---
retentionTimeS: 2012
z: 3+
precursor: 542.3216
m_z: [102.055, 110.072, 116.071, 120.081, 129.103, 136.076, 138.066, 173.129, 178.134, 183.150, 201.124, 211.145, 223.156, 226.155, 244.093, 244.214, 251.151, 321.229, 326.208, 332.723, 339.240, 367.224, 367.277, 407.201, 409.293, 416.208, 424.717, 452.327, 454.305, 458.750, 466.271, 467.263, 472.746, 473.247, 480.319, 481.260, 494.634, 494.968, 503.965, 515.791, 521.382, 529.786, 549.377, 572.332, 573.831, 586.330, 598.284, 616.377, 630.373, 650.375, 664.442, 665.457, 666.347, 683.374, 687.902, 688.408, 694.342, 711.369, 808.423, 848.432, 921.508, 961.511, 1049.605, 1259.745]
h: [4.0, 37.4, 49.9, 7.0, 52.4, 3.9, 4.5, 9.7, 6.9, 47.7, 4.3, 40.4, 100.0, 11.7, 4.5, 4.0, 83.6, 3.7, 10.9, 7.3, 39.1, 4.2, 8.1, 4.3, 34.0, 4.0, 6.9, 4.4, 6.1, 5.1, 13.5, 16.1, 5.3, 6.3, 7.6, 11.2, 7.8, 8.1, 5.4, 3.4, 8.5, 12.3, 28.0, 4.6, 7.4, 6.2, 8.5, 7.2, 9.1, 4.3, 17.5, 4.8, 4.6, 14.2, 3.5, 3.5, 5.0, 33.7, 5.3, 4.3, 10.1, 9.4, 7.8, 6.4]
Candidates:
1. HIPKENELPIKPIP (prob. 99%)
Modified residues: none
Source protein: Uncharacterized protein LOC103510411 isoform X1 (LOC103510411, A0A1S4ED84)
Position in protein: 144-157
Fragment ions:
102.055 imm. E
110.072 imm. H
116.071 y_1
211.145 y_2-H2O
223.156 a_2
226.155 int PK
244.093 int EN
251.151 b_2
326.208 y_3
332.723 y_6²⁺
339.240 int IPK
416.208 b_7-NH3²⁺
424.717 b_7²⁺
452.327 int LPIK
454.305 y_4
472.746 b_8-NH3²⁺
473.247 b_8-NH3²⁺ M+1
481.260 b_8²⁺
529.786 b_9²⁺
549.377 int PIKPI
586.330 b_10²⁺
598.284 int PKENE
630.373 y_11-H2O²⁺
650.375 b_11²⁺
664.442 y_6
687.902 y_12²⁺
688.408 y_12²⁺ M+1
711.369 int PKENEL
848.432 b_7
961.511 b_8
1259.745 y_11-H2O

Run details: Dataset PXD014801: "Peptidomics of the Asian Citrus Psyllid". The sample was obtained from Diaphorina citri. No digest: the peptides were measured without adding a protease. MS used: Orbitrap Fusion Lumos.